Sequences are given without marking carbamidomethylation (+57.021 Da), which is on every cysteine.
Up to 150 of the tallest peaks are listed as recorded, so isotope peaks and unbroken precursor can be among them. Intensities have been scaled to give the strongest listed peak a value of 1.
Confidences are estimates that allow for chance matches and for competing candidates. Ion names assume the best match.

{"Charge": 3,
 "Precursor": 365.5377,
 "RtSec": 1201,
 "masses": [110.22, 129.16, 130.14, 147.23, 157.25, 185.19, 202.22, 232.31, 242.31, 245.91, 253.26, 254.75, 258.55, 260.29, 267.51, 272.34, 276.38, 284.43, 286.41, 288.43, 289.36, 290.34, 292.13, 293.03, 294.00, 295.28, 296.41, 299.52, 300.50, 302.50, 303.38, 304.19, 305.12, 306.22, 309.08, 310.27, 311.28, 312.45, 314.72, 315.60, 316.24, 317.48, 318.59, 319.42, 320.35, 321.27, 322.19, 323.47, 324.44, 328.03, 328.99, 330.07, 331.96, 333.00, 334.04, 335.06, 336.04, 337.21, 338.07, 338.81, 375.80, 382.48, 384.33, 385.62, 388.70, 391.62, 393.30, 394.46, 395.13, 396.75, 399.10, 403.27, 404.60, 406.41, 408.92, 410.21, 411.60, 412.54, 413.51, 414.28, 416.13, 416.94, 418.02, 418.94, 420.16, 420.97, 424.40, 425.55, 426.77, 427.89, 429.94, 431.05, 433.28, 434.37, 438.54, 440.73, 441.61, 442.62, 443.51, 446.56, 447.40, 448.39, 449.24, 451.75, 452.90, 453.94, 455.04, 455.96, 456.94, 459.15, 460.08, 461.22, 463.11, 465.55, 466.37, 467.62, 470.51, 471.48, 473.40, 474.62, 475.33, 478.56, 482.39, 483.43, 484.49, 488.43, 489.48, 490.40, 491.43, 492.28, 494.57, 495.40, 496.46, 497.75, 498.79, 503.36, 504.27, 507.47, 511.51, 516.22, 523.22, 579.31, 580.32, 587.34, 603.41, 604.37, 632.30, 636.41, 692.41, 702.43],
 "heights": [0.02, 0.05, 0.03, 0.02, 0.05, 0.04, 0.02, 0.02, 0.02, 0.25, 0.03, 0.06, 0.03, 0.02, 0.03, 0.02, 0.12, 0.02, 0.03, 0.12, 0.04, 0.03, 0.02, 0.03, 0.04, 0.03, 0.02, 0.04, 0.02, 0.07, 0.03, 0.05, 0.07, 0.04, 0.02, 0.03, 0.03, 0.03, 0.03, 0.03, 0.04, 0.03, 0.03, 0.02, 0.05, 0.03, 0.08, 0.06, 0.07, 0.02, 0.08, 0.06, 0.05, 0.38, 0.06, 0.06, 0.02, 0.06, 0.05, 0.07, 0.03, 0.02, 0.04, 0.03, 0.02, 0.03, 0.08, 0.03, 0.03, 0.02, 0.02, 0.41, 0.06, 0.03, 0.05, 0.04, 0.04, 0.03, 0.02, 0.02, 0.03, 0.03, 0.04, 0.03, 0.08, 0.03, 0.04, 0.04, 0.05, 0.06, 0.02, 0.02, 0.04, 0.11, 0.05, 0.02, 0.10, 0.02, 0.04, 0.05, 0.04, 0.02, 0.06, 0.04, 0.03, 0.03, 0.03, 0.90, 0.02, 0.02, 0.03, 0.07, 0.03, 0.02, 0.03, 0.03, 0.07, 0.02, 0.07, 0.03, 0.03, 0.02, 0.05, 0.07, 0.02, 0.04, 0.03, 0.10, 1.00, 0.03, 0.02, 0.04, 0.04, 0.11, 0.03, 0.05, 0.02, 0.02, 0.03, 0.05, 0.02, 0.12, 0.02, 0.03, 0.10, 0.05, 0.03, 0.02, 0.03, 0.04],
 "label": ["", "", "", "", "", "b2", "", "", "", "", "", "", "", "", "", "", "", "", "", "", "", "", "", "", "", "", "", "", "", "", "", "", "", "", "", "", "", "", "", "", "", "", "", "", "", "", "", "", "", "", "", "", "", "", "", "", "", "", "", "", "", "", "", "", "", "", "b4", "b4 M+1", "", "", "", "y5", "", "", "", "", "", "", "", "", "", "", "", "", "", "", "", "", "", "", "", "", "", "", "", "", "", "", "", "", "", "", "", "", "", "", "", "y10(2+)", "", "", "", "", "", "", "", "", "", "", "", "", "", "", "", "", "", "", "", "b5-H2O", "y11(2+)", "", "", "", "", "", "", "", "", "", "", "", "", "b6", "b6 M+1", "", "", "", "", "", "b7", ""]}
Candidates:
- LAAHDALGGAAK (0.99)
Mods: none
Elemental formula: C47H79N15O15
Precursor mass error: +3.0 ppm
Explained intensity: 31%
Backbone bonds with an ion: 5 of 11
From protein: Short stop, isoform H (shot, A1Z9J3)
Location: 6245-6256
Organism: Drosophila melanogaster
Observed mass: 1093.591 Da
Order not shown by the fragments: A3-H4, D5-A6, G8-K12

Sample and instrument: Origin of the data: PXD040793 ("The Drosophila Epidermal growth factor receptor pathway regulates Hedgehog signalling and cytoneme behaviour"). The biological material was derived from Drosophila melanogaster. Experimental condition: material: whole larvae; genotype: act-Gal4, Gal80ts > UAS-Ihog-RFP; treatment: RFP-Trap pull-down of Ihog-RFP; time: 18 h transgene expression; extract: RFP-Trap immunoprecipitate. The proteins had been digested by trypsin. Instrument and fragmentation method: LTQ Orbitrap Velos, CID. The fragment scans are low resolution (about ±0.5 m/z).